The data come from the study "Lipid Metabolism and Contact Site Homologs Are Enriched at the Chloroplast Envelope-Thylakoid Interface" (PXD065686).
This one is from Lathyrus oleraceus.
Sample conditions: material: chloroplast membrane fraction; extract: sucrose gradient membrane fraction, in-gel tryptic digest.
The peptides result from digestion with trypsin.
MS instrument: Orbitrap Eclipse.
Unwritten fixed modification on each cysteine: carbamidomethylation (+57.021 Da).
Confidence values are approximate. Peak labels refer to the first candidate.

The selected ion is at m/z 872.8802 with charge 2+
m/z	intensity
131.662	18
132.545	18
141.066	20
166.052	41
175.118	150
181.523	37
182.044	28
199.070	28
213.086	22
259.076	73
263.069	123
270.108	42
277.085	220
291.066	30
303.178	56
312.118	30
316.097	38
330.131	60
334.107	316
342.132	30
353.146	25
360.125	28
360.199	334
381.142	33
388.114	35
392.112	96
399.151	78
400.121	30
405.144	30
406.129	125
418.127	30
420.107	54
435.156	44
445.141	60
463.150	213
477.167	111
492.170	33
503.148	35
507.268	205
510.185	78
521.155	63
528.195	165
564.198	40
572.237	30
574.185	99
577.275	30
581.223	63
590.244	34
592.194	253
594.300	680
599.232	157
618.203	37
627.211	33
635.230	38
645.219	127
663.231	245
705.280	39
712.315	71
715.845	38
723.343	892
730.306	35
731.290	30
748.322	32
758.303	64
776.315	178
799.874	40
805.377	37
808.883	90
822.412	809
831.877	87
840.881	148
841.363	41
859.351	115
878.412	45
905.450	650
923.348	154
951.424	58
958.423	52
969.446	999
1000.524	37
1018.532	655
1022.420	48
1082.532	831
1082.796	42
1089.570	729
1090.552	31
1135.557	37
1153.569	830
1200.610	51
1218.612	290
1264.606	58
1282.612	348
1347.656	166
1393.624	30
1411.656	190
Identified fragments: 175.118 [y1]; 303.178 [y2]; 360.199 [y3]; 507.268 [y4]; 594.300 [y5]; 723.343 [y6]; 822.412 [y7]; 969.446 [y8]; 1082.532 [y9]; 1153.569 [y10]; 1282.612 [y11]; 1411.656 [y12]; 334.107 [b3]; 463.150 [b4]; 592.194 [b5]; 663.231 [b6]; 776.315 [b7]; 923.348 [b8]; 1022.420 [b9]; 577.275 [y5-NH3]; 805.377 [y7-NH3]; 905.450 [y8-CH4SO]; 1018.532 [y9-CH4SO]; 1089.570 [y10-CH4SO]; 1135.557 [y10-H2O]; 1218.612 [y11-CH4SO]; 1264.606 [y11-H2O]; 1347.656 [y12-CH4SO]; 270.108 [b3-CH4SO]; 316.097 [b3-H2O]; 399.151 [b4-CH4SO]; 445.141 [b4-H2O]; 528.195 [b5-CH4SO]; 574.185 [b5-H2O]; 599.232 [b6-CH4SO]; 645.219 [b6-H2O]; 712.315 [b7-CH4SO]; 758.303 [b7-H2O]; 859.351 [b8-CH4SO]; 958.423 [b9-CH4SO]; 435.156 [a4]; 564.198 [a5]; 635.230 [a6]; 748.322 [a7]; 840.881 [prec-CH4SO++]; 259.076 [int(M(ox)E-H2O)]; 263.069 [int(DM(ox))]; 277.085 [int(M(ox)E)]; 312.118 [int(EEA-H2O)]; 330.131 [int(EEA)]; 392.112 [int(DM(ox)E)]; 406.129 [int(M(ox)EE)]; 477.167 [int(M(ox)EEA)]; 521.155 [int(DM(ox)EE)]
Assignment: ADM(ox)EEALM(ox)VESFGQR, 0.99
Modified residues: oxidation on M3 and oxidation on M8
Monoisotopic mass: 1743.7444 Da
Mass error: +0.8 ppm
Intensity explained: 89%
Cleavages seen: 12 of 14
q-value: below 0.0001
From protein: Protein-S-isoprenylcysteine O-methyltransferase (KIW84_044580, A0A9D4XKX7)
Position in protein: 371-385
Protein's organism: Pisum sativum